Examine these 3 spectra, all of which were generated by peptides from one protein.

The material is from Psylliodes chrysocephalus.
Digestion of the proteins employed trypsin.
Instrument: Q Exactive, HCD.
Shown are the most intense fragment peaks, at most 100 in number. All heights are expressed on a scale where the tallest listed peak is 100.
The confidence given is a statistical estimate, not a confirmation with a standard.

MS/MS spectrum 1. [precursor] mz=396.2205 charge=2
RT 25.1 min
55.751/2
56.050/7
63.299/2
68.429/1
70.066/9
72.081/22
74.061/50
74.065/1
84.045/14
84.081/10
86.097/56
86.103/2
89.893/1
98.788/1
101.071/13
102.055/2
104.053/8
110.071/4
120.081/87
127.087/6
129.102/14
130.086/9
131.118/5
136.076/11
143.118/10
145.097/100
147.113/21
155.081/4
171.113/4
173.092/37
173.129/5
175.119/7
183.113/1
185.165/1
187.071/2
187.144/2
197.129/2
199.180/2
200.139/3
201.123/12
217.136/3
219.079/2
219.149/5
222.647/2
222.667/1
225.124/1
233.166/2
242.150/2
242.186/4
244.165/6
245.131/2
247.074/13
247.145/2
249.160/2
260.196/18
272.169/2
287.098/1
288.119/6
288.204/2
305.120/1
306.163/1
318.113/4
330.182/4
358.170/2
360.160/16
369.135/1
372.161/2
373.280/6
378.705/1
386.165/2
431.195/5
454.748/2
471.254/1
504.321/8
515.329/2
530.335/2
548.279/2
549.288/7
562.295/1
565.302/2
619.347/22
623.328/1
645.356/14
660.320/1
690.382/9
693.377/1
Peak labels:
147.113 → y1
260.196 → y2
373.280 → y3
504.321 → y4
619.347 → y5
690.382 → y6
173.092 → b2
288.119 → b3
129.102 → y1-H2O
130.086 → y1-NH3
242.186 → y2-H2O
155.081 → b2-H2O
74.061 → a1
145.097 → a2
187.071 → internal AD
217.136 → internal ML-CO
219.079 → internal DM-CO
245.131 → internal ML
247.074 → internal DM
318.113 → internal ADM
360.160 → internal DML
431.195 → internal ADML
84.081 → immonium K-NH3
86.097 → immonium L/I
104.053 → immonium M
Call: TADMLLK (0.99)

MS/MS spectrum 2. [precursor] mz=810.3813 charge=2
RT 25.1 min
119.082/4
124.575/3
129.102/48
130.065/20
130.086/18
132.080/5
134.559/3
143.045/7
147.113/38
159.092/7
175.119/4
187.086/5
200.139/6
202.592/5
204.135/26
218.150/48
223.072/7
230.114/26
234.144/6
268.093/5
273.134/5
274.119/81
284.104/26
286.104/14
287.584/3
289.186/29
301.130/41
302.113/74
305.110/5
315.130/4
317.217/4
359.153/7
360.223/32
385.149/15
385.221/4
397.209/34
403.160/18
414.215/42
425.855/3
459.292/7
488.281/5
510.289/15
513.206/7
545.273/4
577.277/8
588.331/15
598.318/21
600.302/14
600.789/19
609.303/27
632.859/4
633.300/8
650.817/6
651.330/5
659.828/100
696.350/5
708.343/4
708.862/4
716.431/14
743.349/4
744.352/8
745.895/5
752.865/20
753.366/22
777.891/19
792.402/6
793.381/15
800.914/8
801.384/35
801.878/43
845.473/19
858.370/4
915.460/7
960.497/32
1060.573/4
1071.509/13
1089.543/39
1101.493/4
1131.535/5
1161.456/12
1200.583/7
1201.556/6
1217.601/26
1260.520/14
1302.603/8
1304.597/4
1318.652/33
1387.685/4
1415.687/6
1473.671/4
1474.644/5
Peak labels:
147.113 → y1
218.150 → y2
289.186 → y3
360.223 → y4
459.292 → y5
588.331 → y6
716.431 → y7
845.473 → y8
960.497 → y9
1089.543 → y10
545.273 → y10++
1217.601 → y11
609.303 → y11++
1318.652 → y12
659.828 → y12++
752.865 → y13++
302.113 → b2
403.160 → b3
1161.456 → b9
1260.520 → b10
129.102 → y1-H2O
130.086 → y1-NH3
200.139 → y2-H2O
1200.583 → y11-NH3
600.302 → y11-H2O++
600.789 → y11-NH3++
650.817 → y12-H2O++
744.352 → y13-NH3++
284.104 → b2-H2O
385.149 → b3-H2O
513.206 → b4-H2O
274.119 → a2
801.384 → parent-H2O++
801.878 → parent-NH3++
230.114 → internal TQ
359.153 → internal TQE
159.092 → immonium W
753.366 → y13++ isotope
Call: DWTQEDEKEVAAAK (0.99)

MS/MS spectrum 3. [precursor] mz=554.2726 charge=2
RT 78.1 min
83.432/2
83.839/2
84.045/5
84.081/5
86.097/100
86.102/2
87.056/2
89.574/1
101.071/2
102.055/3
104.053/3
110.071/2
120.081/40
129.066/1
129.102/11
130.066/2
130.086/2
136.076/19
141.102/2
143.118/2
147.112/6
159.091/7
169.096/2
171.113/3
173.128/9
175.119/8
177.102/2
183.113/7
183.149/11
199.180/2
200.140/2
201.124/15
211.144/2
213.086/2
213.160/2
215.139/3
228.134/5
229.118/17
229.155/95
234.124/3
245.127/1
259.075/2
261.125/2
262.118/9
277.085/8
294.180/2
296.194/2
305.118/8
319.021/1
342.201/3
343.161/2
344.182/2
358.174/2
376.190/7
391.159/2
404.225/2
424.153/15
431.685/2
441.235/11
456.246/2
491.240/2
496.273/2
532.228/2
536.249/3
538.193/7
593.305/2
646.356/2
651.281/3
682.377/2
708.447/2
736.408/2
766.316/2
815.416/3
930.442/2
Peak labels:
229.155 → y2
376.190 → y3
229.118 → b2
342.201 → b3
456.246 → b4
211.144 → y2-H2O
441.235 → y4-CH4SO
201.124 → a2
200.140 → internal IN-CO
228.134 → internal IN
234.124 → internal NF-CO
259.075 → internal EM(+15.99)-H2O
262.118 → internal NF
277.085 → internal EM(+15.99)
343.161 → internal DIN
391.159 → internal NFE
424.153 → internal FEM(+15.99)
538.193 → internal NFEM(+15.99)
84.045 → immonium E-H2O
86.097 → immonium L/I
87.056 → immonium N
102.055 → immonium E
104.053 → immonium M
120.081 → immonium F
Call: LDINFEM(+15.99)PL (0.95)

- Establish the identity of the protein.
  Succinate--CoA ligase [ADP-forming] subunit beta, mitochondrial (PSYICH_LOCUS8601, A0A9P0CZ46).

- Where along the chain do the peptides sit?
  TADMLLK (219-225), DWTQEDEKEVAAAK (276-289), LDINFEMPL (438-446).

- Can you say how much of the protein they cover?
  30 out of 446 residues (7%).